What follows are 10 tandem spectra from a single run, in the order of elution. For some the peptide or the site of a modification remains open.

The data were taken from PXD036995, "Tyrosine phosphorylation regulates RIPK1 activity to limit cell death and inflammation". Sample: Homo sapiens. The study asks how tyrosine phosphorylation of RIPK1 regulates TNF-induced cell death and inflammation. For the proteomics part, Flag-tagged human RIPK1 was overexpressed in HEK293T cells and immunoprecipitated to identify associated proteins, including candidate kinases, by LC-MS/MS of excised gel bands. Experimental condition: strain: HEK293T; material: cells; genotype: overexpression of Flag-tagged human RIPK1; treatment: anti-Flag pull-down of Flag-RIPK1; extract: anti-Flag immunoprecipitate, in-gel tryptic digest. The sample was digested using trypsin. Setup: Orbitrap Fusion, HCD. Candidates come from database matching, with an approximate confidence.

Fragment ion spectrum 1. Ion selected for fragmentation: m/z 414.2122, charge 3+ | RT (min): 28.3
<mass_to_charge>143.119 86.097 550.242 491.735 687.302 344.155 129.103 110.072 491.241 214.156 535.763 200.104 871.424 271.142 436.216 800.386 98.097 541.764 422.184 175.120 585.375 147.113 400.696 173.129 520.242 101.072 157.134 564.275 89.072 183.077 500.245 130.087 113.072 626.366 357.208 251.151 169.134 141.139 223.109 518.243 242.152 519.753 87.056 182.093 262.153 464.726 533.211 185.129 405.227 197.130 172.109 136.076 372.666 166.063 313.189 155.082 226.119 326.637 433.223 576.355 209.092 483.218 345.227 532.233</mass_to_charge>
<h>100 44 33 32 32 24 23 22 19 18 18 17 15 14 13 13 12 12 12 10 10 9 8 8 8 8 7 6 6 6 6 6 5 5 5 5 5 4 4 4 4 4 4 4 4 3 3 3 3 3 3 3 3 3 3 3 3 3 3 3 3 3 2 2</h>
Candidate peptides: no reliable match

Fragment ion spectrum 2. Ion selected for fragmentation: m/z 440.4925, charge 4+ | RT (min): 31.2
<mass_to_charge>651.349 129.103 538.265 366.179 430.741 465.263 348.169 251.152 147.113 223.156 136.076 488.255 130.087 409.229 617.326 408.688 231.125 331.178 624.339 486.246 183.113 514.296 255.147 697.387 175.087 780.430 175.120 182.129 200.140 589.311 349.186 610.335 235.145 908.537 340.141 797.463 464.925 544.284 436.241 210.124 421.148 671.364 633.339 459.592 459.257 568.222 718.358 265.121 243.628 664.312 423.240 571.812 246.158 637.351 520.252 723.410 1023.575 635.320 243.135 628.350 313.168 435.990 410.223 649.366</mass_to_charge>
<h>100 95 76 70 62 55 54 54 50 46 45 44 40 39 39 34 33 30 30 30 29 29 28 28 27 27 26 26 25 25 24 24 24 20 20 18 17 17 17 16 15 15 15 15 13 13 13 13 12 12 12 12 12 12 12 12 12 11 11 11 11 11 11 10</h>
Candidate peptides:
1. HLDPIRENLGKHW(+15.99)K - medium
Peak labels: y1-H2O = 129.103, b3 = 366.179, y11+++ = 465.263, b3-H2O = 348.169, b2 = 251.152, y1 = 147.113, a2 = 223.156, b8++ = 488.255, y1-NH3 = 130.087, y2-H2O = 331.178, y3 = 486.246, y11++ = 697.387, y2 = 349.186, internal PIREN = 610.335, prec-NH3++++ = 436.241, y5 = 671.364, y3++ = 243.628, b11++ = 637.351, b11-H2O++ = 628.350, prec-H2O++++ = 435.990

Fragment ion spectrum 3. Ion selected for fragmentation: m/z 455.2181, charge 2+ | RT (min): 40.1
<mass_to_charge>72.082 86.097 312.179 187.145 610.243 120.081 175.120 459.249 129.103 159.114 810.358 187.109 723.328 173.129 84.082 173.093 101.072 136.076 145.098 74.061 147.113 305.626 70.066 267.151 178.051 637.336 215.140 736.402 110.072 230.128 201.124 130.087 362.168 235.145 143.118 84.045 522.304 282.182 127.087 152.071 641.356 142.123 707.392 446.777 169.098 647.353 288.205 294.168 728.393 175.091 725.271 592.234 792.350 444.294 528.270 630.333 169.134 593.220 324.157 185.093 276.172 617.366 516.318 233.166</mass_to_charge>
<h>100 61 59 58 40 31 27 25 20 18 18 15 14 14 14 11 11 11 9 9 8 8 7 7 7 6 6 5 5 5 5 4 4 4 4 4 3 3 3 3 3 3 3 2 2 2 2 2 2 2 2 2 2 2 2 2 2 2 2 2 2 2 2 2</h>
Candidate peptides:
1. VSLC(+47.98)FHR - fairly high
Peak labels: immonium V = 72.082, immonium L/I = 86.097, y2 = 312.179, y4 = 610.243, immonium F = 120.081, y1 = 175.120, y3 = 459.249, a2 = 159.114, y6 = 810.358, b2 = 187.109, y5 = 723.328, internal SL-CO = 173.129, y4++ = 305.626, immonium H = 110.072, internal SL = 201.124, y5++ = 362.168, b3-H2O = 282.182, b2-H2O = 169.098, y2-H2O = 294.168, y4-H2O = 592.234, y6-H2O = 792.350, y4-NH3 = 593.220

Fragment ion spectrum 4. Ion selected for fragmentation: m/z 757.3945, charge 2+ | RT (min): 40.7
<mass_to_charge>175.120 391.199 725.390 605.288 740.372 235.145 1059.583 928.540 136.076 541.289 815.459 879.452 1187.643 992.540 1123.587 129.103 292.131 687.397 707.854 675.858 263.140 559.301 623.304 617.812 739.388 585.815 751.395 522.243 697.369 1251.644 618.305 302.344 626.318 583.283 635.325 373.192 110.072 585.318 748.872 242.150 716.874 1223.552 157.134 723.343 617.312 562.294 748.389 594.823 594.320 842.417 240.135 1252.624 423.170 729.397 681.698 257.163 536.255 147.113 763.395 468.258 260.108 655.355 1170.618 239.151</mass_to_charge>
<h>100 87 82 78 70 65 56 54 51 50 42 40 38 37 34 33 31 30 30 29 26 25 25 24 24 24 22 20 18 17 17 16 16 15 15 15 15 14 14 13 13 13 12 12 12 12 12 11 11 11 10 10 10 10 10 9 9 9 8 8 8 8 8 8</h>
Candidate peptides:
1. VYQMLQKW(+15.99)VM(+15.99)R - medium
Peak labels: y1 = 175.120, b3 = 391.199, prec-CH4SO++ = 725.390, y4-H2O = 605.288, a2 = 235.145, y8-CH4SO = 1059.583, y7-CH4SO = 928.540, immonium Y = 136.076, y6-CH4SO = 815.459, y6 = 879.452, y9-CH4SO = 1187.643, y7 = 992.540, y8 = 1123.587, internal YQ = 292.131, y5-CH4SO = 687.397, y10++ = 707.854, y10-CH4SO++ = 675.858, b2 = 263.140, y4-CH4SO = 559.301, y4 = 623.304, y9-NH3++ = 617.812, y5 = 751.395, b4 = 522.243, y9 = 1251.644, b5-NH3 = 618.305, y9++ = 626.318, b5 = 635.325, b3-H2O = 373.192, prec-NH3++ = 748.872, internal LQ = 242.150, b5-H2O = 617.312, y8++ = 562.294, prec-H2O++ = 748.389, y9-CH4SO++ iso1 = 594.823, y9-CH4SO++ = 594.320, internal YQM = 423.170, internal QK = 257.163, internal YQML = 536.255, b6 = 763.395, internal QM = 260.108

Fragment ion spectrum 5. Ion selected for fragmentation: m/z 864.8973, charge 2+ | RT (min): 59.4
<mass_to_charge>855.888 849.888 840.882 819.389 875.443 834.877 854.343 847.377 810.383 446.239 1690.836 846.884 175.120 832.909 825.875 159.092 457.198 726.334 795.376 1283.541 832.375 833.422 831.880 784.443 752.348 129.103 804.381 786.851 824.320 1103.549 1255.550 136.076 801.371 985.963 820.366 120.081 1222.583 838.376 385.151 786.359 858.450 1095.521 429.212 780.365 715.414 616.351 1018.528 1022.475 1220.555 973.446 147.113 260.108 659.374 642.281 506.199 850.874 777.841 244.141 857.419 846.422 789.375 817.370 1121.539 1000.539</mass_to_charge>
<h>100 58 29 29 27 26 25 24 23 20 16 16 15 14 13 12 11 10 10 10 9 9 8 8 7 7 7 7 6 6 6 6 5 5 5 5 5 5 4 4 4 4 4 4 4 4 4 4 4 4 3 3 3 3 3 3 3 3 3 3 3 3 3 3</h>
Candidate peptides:
1. MQSLQLDC(+57.02)VAVPSSR + a calcium ion in place of two protons (+37.947 Da) (site open) - low
Peak labels: prec-H2O++ = 855.888, y8 = 875.443, b7 = 854.343, y4 = 446.239, y1 = 175.120, y13-H2O++ = 726.334, b11 = 1283.541, a11 = 1255.550, y4-NH3 = 429.212, y7 = 715.414, y6 = 616.351, b2 = 260.108, y9-NH3++ = 506.199, y2-H2O = 244.141

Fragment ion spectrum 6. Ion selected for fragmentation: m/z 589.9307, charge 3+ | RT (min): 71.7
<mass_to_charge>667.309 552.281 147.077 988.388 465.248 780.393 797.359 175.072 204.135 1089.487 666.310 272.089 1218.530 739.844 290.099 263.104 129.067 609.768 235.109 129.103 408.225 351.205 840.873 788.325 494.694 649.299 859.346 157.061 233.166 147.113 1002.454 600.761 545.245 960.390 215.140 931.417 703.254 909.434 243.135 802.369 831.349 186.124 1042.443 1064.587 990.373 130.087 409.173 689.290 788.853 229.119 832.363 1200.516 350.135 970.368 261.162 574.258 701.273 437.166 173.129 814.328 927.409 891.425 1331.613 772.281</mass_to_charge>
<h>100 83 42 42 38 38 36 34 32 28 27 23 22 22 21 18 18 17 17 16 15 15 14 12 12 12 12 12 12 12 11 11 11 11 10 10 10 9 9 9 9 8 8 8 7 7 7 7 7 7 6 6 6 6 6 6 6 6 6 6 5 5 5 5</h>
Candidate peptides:
1. SSDFLESAELDSGGFGK + a sodium ion in place of a proton (+21.982 Da) (site open) - fairly high
Peak labels: y7 = 667.309, y6 = 552.281, a2 = 147.077, b9 = 988.388, y5 = 465.248, y8 = 780.393, y15++ = 797.359, b2 = 175.072, y2 = 204.135, y11 = 1089.487, y13++ = 666.310, b3-H2O = 272.089, y12 = 1218.530, y14++ = 739.844, b3 = 290.099, internal DF = 263.104, y12++ = 609.768, internal DF-CO = 235.109, y1-H2O = 129.103, y4 = 408.225, y3 = 351.205, y16++ = 840.873, y7-H2O = 649.299, b2-H2O = 157.061, internal FL-CO = 233.166, y1 = 147.113, y10 = 1002.454, y12-H2O++ = 600.761, y11++ = 545.245, a9 = 960.390, internal LE-CO = 215.140, y9 = 931.417, internal LE = 243.135, y2-H2O = 186.124, y1-NH3 = 130.087, a4 = 409.173, y15-NH3++ = 788.853, internal LD = 229.119, y16-NH3++ = 832.363, y12-H2O = 1200.516, internal SDF = 350.135, internal FL = 261.162, b4 = 437.166, y13 = 1331.613

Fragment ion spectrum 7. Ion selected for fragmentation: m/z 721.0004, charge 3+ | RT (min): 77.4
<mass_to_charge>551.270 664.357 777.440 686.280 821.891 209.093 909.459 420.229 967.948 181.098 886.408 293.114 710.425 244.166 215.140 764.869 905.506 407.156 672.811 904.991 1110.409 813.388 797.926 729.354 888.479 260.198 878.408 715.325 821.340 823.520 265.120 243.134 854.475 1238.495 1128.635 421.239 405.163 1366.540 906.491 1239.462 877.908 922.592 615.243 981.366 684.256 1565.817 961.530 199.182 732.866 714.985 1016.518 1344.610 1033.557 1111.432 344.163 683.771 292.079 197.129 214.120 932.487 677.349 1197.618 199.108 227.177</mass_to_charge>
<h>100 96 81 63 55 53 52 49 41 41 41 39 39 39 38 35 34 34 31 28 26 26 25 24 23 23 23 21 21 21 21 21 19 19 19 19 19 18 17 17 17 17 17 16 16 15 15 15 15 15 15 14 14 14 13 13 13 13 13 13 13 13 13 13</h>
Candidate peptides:
1. EPYENAIC(+57.02)EQQLIMC(+57.02)IK plus a sodium ion in place of a proton (+21.982 Da), site not determined - fairly high
Peak labels: y4 = 551.270, y5 = 664.357, y6 = 777.440, b6-H2O = 686.280, y13++ = 821.891, b2-H2O = 209.093, y3 = 420.229, y15++ = 967.948, y14++ = 886.408, internal YE = 293.114, y12++ = 764.869, y7 = 905.506, internal YEN = 407.156, y10++ = 672.811, y13-NH3++ = 813.388, y11++ = 729.354, y7-NH3 = 888.479, y2 = 260.198, y14-NH3++ iso1 = 878.408, prec-NH3+++ = 715.325, internal YE-CO = 265.120, internal IMC(+57.02) = 405.163, b11-H2O = 1366.540, b10-NH3 = 1239.462, y14-NH3++ = 877.908, b5-H2O = 615.243, internal LI-CO = 199.182, y10 = 1344.610, y8 = 1033.557, internal MC(+57.02) = 292.079, a2 = 199.108, internal LI = 227.177

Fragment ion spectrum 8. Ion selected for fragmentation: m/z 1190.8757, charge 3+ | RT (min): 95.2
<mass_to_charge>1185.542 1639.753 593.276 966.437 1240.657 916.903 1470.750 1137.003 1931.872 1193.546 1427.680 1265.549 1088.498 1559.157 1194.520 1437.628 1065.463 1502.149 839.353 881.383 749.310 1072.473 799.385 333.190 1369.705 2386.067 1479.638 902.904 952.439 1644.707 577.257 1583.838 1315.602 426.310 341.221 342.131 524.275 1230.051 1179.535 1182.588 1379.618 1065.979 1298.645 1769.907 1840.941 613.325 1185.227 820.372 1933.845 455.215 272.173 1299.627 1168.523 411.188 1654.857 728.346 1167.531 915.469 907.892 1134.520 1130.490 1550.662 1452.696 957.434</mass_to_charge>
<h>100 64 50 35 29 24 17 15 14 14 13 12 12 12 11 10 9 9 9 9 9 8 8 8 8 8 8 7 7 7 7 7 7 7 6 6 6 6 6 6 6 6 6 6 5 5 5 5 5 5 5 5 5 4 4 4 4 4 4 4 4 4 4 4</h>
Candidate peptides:
1. LGLGIDEDEVAAEEPNAAVPDEIPPLEGDEDASR with a calcium ion in place of two protons (+37.947 Da); the site is not settled - low
Peak labels: y11 = 1185.542, y15 = 1639.753, y11++ = 593.276, b19 = 1931.872, y13 = 1427.680, y24++ = 1265.549, y10 = 1088.498, y29++ = 1559.157, y22++ = 1194.520, y7 = 749.310, y3 = 333.190, b23 = 2386.067, b14 = 1479.638, y5 = 577.257, b4 = 341.221, internal PDE = 342.131, y23++ = 1230.051, y26++ = 1379.618, y12 = 1298.645, y15++ = 820.372, internal PDEI = 455.215, y11-NH3 = 1168.523, y11-H2O = 1167.531, y29-NH3++ = 1550.662

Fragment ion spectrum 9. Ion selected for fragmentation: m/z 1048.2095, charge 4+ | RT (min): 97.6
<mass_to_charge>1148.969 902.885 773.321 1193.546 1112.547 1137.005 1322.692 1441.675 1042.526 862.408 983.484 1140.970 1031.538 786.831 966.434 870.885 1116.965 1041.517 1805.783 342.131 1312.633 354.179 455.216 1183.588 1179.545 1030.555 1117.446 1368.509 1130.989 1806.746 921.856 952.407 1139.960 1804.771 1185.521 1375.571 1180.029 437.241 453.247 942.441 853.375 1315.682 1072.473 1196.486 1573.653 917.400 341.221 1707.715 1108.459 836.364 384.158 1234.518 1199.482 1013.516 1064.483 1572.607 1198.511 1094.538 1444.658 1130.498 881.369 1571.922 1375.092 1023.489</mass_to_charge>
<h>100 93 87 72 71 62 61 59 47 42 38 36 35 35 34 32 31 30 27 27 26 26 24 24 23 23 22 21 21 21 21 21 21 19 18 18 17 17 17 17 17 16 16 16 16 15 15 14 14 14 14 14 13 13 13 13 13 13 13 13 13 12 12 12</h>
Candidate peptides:
1. LGLGIDEDEVAAEEPNAAVPDEIPPLEGDEDASRM(+15.99)EEVD with a potassium ion in place of a proton (+37.956 Da) (unlocalised) - low
Peak labels: y20++ = 1148.969, y16++ = 902.885, b11 = 1112.547, b14 = 1441.675, y16-CH4SO++ = 870.885, y20-CH4SO++ = 1116.965, b10 = 1041.517, y16 iso1 = 1805.783, b13 = 1312.633, internal PNAA = 354.179, b12 = 1183.588, y12 = 1368.509, y8 = 952.407, y20-H2O++ = 1139.960, y16 = 1804.771, internal EIPP = 437.241, internal PNAAV = 453.247, b9 = 942.441, y10 = 1196.486, b4 = 341.221, y15 = 1707.715, a10 = 1013.516, y21++ = 1198.511, b11-H2O = 1094.538, y7 = 881.369, y25++ = 1375.092, b10-H2O = 1023.489

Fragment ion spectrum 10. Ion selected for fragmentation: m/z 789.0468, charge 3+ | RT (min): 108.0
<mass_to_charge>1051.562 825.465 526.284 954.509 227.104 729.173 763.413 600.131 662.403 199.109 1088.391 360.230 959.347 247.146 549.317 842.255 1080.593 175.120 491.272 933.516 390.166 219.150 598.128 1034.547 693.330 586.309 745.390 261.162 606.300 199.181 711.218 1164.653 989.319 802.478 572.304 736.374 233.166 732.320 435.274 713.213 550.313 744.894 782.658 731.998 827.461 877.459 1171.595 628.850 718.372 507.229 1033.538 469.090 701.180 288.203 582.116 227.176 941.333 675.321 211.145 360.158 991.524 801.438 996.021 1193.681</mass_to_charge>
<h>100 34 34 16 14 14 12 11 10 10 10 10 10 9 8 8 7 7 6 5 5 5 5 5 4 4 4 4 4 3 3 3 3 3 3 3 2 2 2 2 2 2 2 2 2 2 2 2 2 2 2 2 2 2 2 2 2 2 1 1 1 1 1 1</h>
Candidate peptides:
1. VFIMDSC(+47.98)DELIPEYLNFIR - fairly high
Peak labels: y8 = 1051.562, y6 = 825.465, y8++ = 526.284, y7 = 954.509, internal PE = 227.104, y5 = 662.403, internal PE-CO = 199.109, b9 = 1088.391, b3 = 360.230, b8 = 959.347, b2 = 247.146, y4 = 549.317, y1 = 175.120, b4 = 491.272, internal PEY = 390.166, a2 = 219.150, b6 = 693.330, internal FI = 261.162, b5 = 606.300, internal LI-CO = 199.181, y9 = 1164.653, internal FI-CO = 233.166, y3 = 435.274, internal FIMD = 507.229, internal DSC(+47.98)D = 469.090, y2 = 288.203, internal LI = 227.176, b6-H2O = 675.321, internal IP = 211.145, internal IMD = 360.158